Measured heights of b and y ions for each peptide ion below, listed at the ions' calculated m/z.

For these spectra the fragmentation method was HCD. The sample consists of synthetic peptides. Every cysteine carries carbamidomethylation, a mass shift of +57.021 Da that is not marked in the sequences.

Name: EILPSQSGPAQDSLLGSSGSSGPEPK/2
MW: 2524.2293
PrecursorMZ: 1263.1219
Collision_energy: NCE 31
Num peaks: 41
147.113 5 y(1)
243.134 62 b(2)
244.166 85 y(2)
356.218 13 b(3)
373.208 2 y(3)
453.271 4 b(4)
470.261 20 y(4)
527.282 37 y(5)
540.303 2 b(5)
614.314 26 y(6)
668.361 6 b(6)
701.346 12 y(7)
755.393 8 b(7)
758.368 24 y(8)
773.373 1 y(16)^2
812.415 4 b(8)
845.400 29 y(9)
857.418 6 y(18)^2
885.929 6 y(19)^2
929.445 2 y(20)^2
932.432 22 y(10)
980.505 3 b(10)
989.453 86 y(11)
993.474 5 y(21)^2
1036.990 2 y(22)^2
1085.517 100 y(23)^2
1102.537 39 y(12)
1108.563 2 b(11)
1142.059 21 y(24)^2
1215.622 12 y(13)
1223.590 2 b(12)
1302.654 33 y(14)
1310.622 1 b(13)
1417.681 28 y(15)
1423.706 2 b(14)
1536.790 2 b(15)
1545.739 11 y(16)
1616.776 4 y(17)
1713.829 18 y(18)
1770.850 18 y(19)
1857.882 16 y(20)

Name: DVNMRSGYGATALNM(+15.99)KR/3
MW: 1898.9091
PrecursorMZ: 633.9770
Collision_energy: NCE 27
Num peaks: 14
175.119 100 y(1)
215.103 33 b(2)
329.146 17 b(3)
374.710 17 y(6)^2
425.234 65 y(7)^2
526.235 27 b(10)^2
564.292 69 y(4)
570.795 28 y(10)^2
677.376 67 y(5)
748.413 56 y(6)
843.414 69 y(15)^2
849.461 46 y(7)
923.404 23 b(8)
1051.463 58 b(10)

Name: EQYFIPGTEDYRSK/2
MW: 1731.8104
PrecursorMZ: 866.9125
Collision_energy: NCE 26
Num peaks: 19
258.108 8 b(2)
390.246 1 y(3)
421.172 11 b(3)
526.754 5 y(9)^2
553.309 5 y(4)
568.240 16 b(4)
583.296 2 y(10)^2
656.830 1 y(11)^2
668.336 1 y(5)
681.324 10 b(5)
738.362 5 y(12)^2
797.379 1 y(6)
802.391 1 y(13)^2
898.427 1 y(7)
955.448 3 y(8)
1052.501 100 y(9)
1165.585 9 y(10)
1312.653 5 y(11)
1475.717 3 y(12)

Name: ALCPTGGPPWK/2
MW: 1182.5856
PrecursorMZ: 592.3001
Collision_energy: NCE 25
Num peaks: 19
147.113 3 y(1)
185.128 10 b(2)
333.192 1 y(2)
345.159 39 b(3)
371.698 1 y(7)^2
420.224 7 y(8)^2
430.245 1 y(3)
500.239 80 y(9)^2
527.298 5 y(4)
543.260 1 b(5)
556.781 1 y(10)^2
584.319 3 y(5)
600.281 1 b(6)
641.341 5 y(6)
657.302 1 b(7)
742.388 5 y(7)
839.441 100 y(8)
999.472 19 y(9)
1037.487 1 b(10)

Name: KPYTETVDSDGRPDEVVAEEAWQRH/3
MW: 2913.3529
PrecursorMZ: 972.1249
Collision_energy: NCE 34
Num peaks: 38
156.077 81 y(1)
226.155 31 b(2)
312.178 5 y(2)
389.218 22 b(3)
440.236 4 y(3)
490.266 7 b(4)
513.741 2 y(8)^2
619.309 7 b(5)
626.316 7 y(4)
675.320 6 b(12)^2
697.353 21 y(5)
720.356 4 b(6)
781.360 8 b(14)^2
783.371 3 y(13)^2
819.425 5 b(7)
826.395 14 y(6)
845.881 4 b(15)^2
861.421 2 y(14)^2
889.932 100 y(15)^2
895.416 4 b(16)^2
934.452 9 b(8)
947.446 5 y(16)^2
955.438 9 y(7)
990.962 51 y(17)^2
1026.475 13 y(8)
1048.475 23 y(18)^2
1098.009 19 y(19)^2
1109.511 4 b(20)^2
1125.544 10 y(9)
1136.511 9 b(10)
1145.030 11 b(21)^2
1148.533 29 y(20)^2
1213.054 15 y(21)^2
1224.612 5 y(10)
1263.578 34 y(22)^2
1345.110 30 y(23)^2
1353.655 13 y(11)
1393.636 33 y(24)^2

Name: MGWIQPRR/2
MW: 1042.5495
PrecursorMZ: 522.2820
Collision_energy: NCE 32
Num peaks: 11
175.119 100 y(1)
189.069 8 b(2)
278.669 4 y(4)^2
335.211 3 y(5)^2
375.149 51 b(3)
456.762 24 y(7)^2
488.233 8 b(4)
556.331 16 y(4)
669.415 12 y(5)
869.445 19 b(7)
912.516 11 y(7)